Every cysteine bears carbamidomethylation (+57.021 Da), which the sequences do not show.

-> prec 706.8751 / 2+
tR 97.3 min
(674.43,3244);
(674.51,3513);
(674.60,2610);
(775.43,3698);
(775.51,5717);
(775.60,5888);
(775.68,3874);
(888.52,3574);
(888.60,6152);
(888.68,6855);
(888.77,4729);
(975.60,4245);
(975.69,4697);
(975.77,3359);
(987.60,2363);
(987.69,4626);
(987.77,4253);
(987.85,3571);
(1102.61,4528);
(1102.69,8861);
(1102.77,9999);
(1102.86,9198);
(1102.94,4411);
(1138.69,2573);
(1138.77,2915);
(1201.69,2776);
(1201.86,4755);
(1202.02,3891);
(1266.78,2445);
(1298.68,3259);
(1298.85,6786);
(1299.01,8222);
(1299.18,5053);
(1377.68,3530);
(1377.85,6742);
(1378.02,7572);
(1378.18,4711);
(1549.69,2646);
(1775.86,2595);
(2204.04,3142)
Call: NPVDVITHVYQK, very likely, 90%
Backbone bonds with an ion: 10 of 11; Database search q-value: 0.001; From protein: L-lactate dehydrogenase (ldh, P62054); Position in protein: 124-135; Measured neutral mass: 1411.736 Da; Termini: one end was not made by the enzyme
Identified fragments: 674.51 is y5, 775.60 is y6, 888.68 is y7, 975.69 is b9, 987.69 is y8, 1102.77 is y9, 1138.77 is b10, 1201.86 is y10, 1266.78 is b11, 1299.01 is y11

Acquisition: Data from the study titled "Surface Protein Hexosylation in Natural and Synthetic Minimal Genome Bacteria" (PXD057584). Species listed for the study: Mycoplasmoides genitalium G37 and Mycoplasma mycoides subsp. capri str. GM12. Experimental condition: strain: JCVI-Syn3A; material: membrane-enriched cell fraction; genotype: synthetic minimal genome; medium: SP4 medium with 3 mg/mL maltose; time: stationary phase; extract: trypsin/Lys-C digest, C18 cleanup. Protein cleavage by trypsin. These spectra were measured on LTQ Orbitrap Velos Pro. Fragment tolerance: 0.5 m/z.